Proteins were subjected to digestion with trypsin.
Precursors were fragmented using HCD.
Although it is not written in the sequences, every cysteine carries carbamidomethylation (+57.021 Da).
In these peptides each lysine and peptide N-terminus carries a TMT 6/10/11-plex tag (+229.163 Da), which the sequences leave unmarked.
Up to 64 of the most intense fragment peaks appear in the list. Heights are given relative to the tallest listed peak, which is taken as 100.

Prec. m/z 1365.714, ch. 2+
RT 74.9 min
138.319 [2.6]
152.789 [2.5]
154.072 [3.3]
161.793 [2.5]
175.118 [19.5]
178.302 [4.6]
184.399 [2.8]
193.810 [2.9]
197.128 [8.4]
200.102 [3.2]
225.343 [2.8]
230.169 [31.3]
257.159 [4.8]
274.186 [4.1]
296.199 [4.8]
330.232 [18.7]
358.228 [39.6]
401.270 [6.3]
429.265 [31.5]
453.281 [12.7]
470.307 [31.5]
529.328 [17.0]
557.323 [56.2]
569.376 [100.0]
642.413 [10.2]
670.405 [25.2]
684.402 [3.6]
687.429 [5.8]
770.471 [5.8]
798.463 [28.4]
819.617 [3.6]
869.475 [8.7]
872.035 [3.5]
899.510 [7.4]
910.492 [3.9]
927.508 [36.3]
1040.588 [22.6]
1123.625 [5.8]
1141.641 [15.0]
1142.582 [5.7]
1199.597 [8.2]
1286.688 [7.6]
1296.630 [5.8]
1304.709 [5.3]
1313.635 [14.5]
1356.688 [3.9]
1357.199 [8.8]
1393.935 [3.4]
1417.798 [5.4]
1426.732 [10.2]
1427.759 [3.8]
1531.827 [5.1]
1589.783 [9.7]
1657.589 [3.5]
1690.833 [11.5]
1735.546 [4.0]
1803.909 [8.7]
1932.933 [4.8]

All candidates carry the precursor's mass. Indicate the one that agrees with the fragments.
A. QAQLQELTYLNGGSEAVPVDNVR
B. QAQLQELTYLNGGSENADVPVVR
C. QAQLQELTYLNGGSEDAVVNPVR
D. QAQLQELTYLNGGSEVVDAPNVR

Option B, QAQLQELTYLNGGSENADVPVVR.

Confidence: 99%
Peak labels:
569.376: y5
557.323: b3
358.228: b1
927.508: b6
429.265: b2
470.307: y4
230.169: tag ion
798.463: b5
670.405: b4
1040.588: b7
175.118: y1
330.232: a1
529.328: a3
1141.641: b8
1313.635: y13
453.281: y4-NH3
1690.833: y16
1426.732: y14
642.413: a4
1589.783: y15
1357.199: prec-NH3²⁺
1803.909: y17
869.475: y8
197.128: internal-VP
1199.597: y12
1286.688: b9-H2O
899.510: a6
401.270: a2
770.471: a5
1123.625: b8-H2O
1296.630: y13-NH3
1142.582: y11
1417.798: b10
1304.709: b9
1531.827: b11
257.159: y2-NH3
274.186: y2
910.492: b6-NH3
684.402: y6
200.102: internal-AQ